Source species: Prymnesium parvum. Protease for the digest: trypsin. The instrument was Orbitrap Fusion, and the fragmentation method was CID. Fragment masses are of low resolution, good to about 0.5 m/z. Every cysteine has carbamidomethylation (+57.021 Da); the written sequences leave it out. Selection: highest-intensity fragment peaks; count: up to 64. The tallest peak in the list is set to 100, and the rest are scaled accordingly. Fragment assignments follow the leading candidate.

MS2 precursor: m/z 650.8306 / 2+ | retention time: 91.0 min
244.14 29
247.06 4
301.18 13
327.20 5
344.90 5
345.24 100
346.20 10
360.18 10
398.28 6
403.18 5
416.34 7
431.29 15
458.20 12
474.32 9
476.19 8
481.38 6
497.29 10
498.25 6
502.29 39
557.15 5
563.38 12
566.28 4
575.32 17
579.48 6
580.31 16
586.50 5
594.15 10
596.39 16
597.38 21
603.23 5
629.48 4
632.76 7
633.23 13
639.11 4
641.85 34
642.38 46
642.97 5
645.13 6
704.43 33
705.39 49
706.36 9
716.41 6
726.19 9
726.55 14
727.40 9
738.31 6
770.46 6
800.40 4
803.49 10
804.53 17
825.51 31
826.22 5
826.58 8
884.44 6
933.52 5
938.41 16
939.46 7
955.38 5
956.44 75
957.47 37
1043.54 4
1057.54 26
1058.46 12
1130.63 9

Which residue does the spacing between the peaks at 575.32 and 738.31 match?
With a residue mass of 163.06, tyrosine (Y) matches the gap of 162.99.

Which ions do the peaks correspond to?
{"244.14": "y2 +PK", "416.34": "y4 +AT", "563.38": "y5 +F", "726.55": "y6 +Y", "825.51": "y7 +V", "956.44": "y8 +M", "1043.54": "y9 +S", "1130.63": "y10 +S", "476.19": "b5", "575.32": "b6 +V", "738.31": "b7 +Y", "1057.54": "b10 +FAT", "398.28": "y4-H2O", "458.20": "b5-H2O", "938.41": "b9-H2O", "345.24": "y3 or b4", "641.85": "p-H2O²⁺", "957.47": "y8 13C", "1058.46": "b10 13C"}

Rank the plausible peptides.
GLSSMVYFATPK - 99%

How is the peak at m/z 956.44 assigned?
m/z: 956.44 | Ion: y8 | Description: the last 8 residues (MVYFATPK), charge 1+